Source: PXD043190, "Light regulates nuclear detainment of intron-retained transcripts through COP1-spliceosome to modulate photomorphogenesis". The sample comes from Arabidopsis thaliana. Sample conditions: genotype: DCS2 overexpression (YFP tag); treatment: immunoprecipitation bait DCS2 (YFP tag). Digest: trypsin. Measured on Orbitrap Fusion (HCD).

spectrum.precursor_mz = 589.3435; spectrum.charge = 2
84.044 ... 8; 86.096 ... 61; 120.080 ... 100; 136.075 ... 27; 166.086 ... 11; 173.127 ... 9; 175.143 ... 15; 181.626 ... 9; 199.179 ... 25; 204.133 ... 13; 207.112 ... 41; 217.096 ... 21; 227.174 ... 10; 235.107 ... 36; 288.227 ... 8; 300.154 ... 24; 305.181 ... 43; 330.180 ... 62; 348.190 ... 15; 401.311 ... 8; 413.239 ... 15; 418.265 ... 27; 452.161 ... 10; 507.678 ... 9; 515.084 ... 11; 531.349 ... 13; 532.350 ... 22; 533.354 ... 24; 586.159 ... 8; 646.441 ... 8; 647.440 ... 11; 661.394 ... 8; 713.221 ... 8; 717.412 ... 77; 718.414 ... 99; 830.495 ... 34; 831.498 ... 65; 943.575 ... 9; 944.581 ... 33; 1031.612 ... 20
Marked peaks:
84.044,imm E-H2O
86.096,imm L/I
120.080,imm F
199.179,internal LI-CO
204.133,y2+
207.112,a2+
217.096,b2-H2O+
227.174,internal LI
235.107,b2+
300.154,internal IGE
305.181,y3+
330.180,b3-H2O+
348.190,b3+
413.239,internal LIGE
418.265,y4+
531.349,y5+
717.412,y7+
830.495,y8+
943.575,y9+
ID: FSLIGEIITGK
Chance of being right: 99%
Elemental formula: C55H92N12O16
Error: -2.5 ppm
Matched intensity: 60%
Bond coverage: 7 of 10
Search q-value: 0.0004
Measured neutral mass: 1176.672 Da
Cleavage: one end was not made by the enzyme
Residues whose order the peaks leave open: F1-S2, G5-E6, G10-K11